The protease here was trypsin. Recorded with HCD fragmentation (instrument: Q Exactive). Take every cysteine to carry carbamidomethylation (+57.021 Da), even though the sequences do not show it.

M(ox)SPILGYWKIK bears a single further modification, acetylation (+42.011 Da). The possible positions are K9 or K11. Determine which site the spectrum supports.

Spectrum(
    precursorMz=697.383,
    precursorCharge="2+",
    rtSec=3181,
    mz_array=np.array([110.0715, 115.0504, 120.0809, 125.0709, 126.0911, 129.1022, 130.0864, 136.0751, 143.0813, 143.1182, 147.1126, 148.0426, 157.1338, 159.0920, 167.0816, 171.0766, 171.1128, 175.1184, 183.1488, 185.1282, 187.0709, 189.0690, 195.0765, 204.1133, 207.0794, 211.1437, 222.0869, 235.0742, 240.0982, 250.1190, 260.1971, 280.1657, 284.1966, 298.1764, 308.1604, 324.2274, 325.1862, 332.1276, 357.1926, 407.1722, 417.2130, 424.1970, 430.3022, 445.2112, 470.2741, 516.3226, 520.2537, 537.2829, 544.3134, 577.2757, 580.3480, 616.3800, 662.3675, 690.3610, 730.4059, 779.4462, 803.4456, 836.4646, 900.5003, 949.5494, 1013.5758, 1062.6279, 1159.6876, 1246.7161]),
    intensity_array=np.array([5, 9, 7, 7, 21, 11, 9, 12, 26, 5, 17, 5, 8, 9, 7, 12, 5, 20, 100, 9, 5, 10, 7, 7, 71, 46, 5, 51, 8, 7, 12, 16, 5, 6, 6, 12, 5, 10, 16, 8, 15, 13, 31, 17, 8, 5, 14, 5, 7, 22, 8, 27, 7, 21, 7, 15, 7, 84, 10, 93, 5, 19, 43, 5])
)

y1 at 147.1126 and y2 at 260.1971 can be matched with the modification on K9, but not with it on K11. Site = K9; peptide = M(ox)SPILGYWK(ac)IK.

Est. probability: 0.90
Assignments: imm(K(ac)-NH3) at 126.0911, y1-H2O at 129.1022, y1-NH3 at 130.0864, imm(Y) at 136.0751, imm(K(ac)) at 143.1182, y1 at 147.1126, imm(W) at 159.0920, b2-CH4SO at 171.0766, int LG at 171.1128, int PI-CO at 183.1488, a2 at 207.0794, int PI at 211.1437, b2 at 235.0742, y2 at 260.1971, int SPI-H2O at 280.1657, int K(ac)I at 284.1966, int SPI at 298.1764, int PIL at 324.2274, b3 at 332.1276, int WK(ac) at 357.1926, int GYW at 407.1722, a4 at 417.2130, y3 at 430.3022, b4 at 445.2112, int WK(ac)I at 470.2741, int YWK(ac) at 520.2537, int PILGY at 544.3134, int GYWK(ac) at 577.2757, y9++ at 580.3480, y4 at 616.3800, y5 at 779.4462, y6 at 836.4646, y7 at 949.5494, y8 at 1062.6279, y9 at 1159.6876, y10 at 1246.7161